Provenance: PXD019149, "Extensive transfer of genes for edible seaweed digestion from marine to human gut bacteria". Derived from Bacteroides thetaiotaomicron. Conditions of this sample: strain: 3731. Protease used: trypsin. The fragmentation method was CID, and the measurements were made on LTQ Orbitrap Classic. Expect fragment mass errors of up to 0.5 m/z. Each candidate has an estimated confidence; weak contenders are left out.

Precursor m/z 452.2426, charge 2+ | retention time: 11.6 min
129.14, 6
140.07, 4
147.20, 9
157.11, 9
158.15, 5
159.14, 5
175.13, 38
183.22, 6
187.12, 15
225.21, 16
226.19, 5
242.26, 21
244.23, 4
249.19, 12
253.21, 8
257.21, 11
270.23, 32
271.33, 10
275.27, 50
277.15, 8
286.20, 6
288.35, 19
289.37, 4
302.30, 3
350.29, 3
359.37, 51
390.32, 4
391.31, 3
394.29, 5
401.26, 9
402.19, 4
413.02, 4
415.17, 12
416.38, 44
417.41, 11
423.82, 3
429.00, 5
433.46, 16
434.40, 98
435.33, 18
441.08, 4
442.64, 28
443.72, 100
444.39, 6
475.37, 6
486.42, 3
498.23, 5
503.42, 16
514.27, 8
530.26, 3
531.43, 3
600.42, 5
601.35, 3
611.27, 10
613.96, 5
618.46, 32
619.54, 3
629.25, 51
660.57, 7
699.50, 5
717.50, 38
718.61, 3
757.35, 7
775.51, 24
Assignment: GEVDLDKK
Probability correct: 99%
PTMs: none
Calculated mass: 902.4709 Da
Matched intensity: 46%
Backbone bonds with an ion: 7 of 7
Residues whose order the peaks leave open: none
Interpreted peaks:
129.14  y_1-H2O
147.20  y_1
159.14  a_2
187.12  b_2
257.21  y_2-H2O
275.27  y_2
286.20  b_3
359.37  y_6²⁺
390.32  y_3
401.26  b_4
423.82  y_7²⁺
443.72  prec-H2O²⁺
503.42  y_4
514.27  b_5
600.42  y_5-H2O
611.27  b_6-H2O
618.46  y_5
619.54  y_5 iso1
629.25  b_6
699.50  y_6-H2O
717.50  y_6
718.61  y_6 iso1
757.35  b_7